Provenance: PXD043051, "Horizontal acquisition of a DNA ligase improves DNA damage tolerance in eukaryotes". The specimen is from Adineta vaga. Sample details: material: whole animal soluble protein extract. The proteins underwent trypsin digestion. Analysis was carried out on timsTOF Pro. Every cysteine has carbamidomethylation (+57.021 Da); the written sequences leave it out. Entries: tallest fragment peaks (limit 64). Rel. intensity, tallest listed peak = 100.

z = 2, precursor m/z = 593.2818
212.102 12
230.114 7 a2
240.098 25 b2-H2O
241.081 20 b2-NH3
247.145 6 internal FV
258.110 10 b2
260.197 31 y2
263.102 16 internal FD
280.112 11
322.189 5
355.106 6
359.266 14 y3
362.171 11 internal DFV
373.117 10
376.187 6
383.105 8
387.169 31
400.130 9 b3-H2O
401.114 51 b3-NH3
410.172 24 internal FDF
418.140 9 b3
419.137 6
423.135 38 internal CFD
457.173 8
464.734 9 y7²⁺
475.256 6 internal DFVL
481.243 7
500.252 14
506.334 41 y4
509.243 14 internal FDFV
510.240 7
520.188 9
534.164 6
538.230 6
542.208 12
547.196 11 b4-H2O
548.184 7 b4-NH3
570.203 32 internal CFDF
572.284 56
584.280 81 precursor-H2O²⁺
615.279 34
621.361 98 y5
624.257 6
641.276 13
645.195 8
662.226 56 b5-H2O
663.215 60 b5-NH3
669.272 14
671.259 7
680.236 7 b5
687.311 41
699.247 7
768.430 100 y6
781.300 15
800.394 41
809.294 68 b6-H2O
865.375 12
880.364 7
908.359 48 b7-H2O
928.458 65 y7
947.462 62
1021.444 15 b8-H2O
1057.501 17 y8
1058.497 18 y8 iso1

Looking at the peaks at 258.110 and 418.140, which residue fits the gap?
The match is cysteine (C) with carbamidomethylation: gap 160.030, residue mass 160.031.

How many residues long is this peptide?
9 residues long.

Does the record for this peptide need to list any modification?
No, none.

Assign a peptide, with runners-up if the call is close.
{"QECFDFVLK": "very strong, 99%"}

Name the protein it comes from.
Proteasome subunit beta (BJG266_LOCUS16412, A0A814LAI2, Adineta steineri), residues 192 to 200 (shared; other genes: 2).

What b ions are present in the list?
b2, b3 and b5.